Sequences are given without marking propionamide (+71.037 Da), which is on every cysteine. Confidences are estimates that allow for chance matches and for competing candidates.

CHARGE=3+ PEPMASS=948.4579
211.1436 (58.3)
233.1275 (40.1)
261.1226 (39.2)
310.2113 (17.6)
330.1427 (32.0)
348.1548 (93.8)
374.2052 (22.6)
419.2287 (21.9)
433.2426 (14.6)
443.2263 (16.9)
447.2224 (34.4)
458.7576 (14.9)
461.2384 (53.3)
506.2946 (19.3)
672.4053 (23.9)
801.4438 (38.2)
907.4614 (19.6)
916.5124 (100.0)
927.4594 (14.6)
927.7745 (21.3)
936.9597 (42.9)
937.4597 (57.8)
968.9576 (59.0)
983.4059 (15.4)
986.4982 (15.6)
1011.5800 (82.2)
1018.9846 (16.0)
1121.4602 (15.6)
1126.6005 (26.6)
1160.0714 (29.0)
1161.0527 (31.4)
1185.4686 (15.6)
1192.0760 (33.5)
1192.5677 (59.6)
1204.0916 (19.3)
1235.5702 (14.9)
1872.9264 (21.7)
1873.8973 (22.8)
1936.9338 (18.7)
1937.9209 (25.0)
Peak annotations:
* 211.1436 = b2
* 310.2113 = internal PVI
* 330.1427 = internal PYS-H2O
* 348.1548 = internal PYS
* 374.2052 = b3
* 433.2426 = a4
* 443.2263 = b4-H2O
* 447.2224 = internal PSYV
* 461.2384 = b4
* 907.4614 = b8
* 936.9597 = y16-CH4SO 2+
* 937.4597 = y16-CH4SO 2+ iso1
* 968.9576 = y16 2+
* 983.4059 = y7
* 986.4982 = b9-H2O
* 1121.4602 = y9-CH4SO
* 1160.0714 = y20-CH4SO 2+
* 1185.4686 = y9
* 1192.0760 = y20 2+
* 1192.5677 = y20 2+ iso1
* 1235.5702 = y21 2+
* 1936.9338 = y16
* 1937.9209 = y16 iso1
Proposed peptide: LPYSPSYVPVILSELSDHM[+15.9949]TFM[+15.9949]ER
Certainty: high, 90%
Lower-ranked matches: nothing close
Mods: oxidation on M19 and oxidation on M22
Molecular formula: C128H195N29O40S2
Error: -1.4 ppm
Matched intensity: 58%
Bonds covered: 6 of 23
Protein match: UDP-glucuronosyltransferase (LOC100138004, E1BBB3)
Protein positions: 189-212
Measured neutral mass: 2842.352 Da
Order not fixed by the main ion series: L1-P2, P5-V8, P9-L15, S16-D17, H18-R24

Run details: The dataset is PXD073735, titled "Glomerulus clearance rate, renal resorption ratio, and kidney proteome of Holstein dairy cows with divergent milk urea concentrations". In terms of species, the sample is from Bos taurus. Sample conditions: strain: German Holstein; material: kidney cortex and medulla; medium: total mixed ration, 15% crude protein. Cleavage enzyme: trypsin. Instrument: Q Exactive HF.